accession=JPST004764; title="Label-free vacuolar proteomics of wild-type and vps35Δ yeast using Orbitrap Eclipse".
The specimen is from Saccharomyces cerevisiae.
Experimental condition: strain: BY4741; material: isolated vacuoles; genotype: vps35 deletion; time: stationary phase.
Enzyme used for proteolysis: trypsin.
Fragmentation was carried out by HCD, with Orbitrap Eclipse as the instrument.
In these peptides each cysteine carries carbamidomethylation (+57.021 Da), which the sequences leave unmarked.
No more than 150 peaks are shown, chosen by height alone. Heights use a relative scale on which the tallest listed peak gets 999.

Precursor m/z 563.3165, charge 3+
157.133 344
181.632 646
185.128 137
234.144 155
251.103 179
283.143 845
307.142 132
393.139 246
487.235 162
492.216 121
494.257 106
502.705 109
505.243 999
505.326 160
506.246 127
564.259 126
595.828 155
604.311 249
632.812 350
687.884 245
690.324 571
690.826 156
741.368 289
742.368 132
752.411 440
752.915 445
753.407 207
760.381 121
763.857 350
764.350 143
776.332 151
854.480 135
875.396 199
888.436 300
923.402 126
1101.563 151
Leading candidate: AIEALFQSRPDILSK (0.90)
Molecular formula: C76H126N20O23
Protein: Condensin complex subunit 3 (YCG1, Q06680)
Residues: 329-343
Protein's organism: Saccharomyces cerevisiae
Neutral mass: 1686.928 Da
Order taken from the database: A1-I2, A4-L5, F6-L13, S14-K15
Ions assigned:
a2	157.133
b2	185.128
y2	234.144
y10++	595.828
y12++	687.884
y13++	752.411
y13++ isotope	752.915